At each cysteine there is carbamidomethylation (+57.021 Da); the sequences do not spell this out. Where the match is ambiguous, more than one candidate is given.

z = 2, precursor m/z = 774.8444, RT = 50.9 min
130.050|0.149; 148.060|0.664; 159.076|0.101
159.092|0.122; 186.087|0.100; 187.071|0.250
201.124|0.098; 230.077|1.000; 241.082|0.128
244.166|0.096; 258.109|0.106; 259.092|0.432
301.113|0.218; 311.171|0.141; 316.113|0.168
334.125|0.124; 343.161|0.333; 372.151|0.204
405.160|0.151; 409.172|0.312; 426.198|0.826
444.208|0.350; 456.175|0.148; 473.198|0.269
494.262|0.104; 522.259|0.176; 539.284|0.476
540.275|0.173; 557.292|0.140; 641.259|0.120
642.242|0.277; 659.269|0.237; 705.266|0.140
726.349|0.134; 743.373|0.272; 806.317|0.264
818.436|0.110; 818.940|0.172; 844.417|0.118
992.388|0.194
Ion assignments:
148.06	y_1
334.13	y_3
405.16	y_4
705.27	y_7
806.32	y_8
992.39	y_9
230.08	b_2
343.16	b_3
444.21	b_4
557.29	b_5
743.37	b_6
844.42	b_7
130.05	y_1-H2O
259.09	y_2-H2O
316.11	y_3-H2O
426.20	b_4-H2O
539.28	b_5-H2O
726.35	b_6-NH3
159.08	internal-AD-CO
186.09	internal-NA
187.07	internal-AD
258.11	internal-AGE
301.11	internal-ADN
372.15	internal-ADNA
159.09	imm(W)
Rank 1: DNLTLWTADNAGEE, secure
Precursor mass error: +0.2 ppm
Explained intensity: 73%
Backbone bonds with an ion: 9 of 13
Protein match: 14-3-3 protein sigma (SFN, P31947)
Location: 225-238
Species: Homo sapiens
Precursor neutral mass: 1547.674 Da

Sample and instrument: The material is from Homo sapiens. The experiment used HCD for fragmentation.